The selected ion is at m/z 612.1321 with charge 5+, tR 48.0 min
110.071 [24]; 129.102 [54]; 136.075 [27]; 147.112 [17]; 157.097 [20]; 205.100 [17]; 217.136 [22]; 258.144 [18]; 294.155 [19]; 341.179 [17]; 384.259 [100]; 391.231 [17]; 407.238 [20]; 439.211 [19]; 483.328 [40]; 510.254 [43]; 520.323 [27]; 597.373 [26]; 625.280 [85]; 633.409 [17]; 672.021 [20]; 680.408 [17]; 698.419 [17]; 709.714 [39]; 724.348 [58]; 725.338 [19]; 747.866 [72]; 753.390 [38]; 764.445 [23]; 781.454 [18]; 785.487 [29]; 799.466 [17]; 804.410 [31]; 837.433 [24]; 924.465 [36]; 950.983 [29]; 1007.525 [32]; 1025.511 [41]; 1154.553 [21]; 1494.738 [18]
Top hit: KAALVGGTTMIIGHVLPDKETSLVDAYEK [99%]
PTMs: none
Elemental formula: C136H226N34O43S
Theoretical neutral mass: 3055.6264 Da
Precursor mass error: -0.7 ppm
Matched intensity: 86%
Cleavages seen: 18 of 28
Protein match: Dihydropyrimidinase-related protein 5 (DPYSL5, Q9BPU6)
Species: Homo sapiens
Neutral mass: 3055.624 Da
Residues the ladder does not order: K1-L4, G13-V15, P17-K19, A26-E28
Labelled peaks: {"384.259": "b4", "625.280": "y5", "747.866": "y13^2", "724.348": "y6", "129.102": "y1-18", "510.254": "y4", "1025.511": "y9", "483.328": "b5", "709.714": "y19^3", "753.390": "y20^3", "924.465": "y8", "1007.525": "y18^2", "804.410": "y14^2", "950.983": "y17^2", "136.075": "imm(Y)", "597.373": "b7", "837.433": "y7", "110.071": "imm(H)", "1154.553": "y10", "157.097": "int. VG", "407.238": "int. IGHV", "672.021": "y18^3", "294.155": "int. GHV", "1494.738": "y13", "258.144": "y2-18", "781.454": "b9-18", "341.179": "int. PDK", "147.112": "y1", "391.231": "b9-18^2", "799.466": "b9", "680.408": "b8-18", "698.419": "b8"}

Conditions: The sample analysed here came from Homo sapiens. Fragment ions were generated by HCD.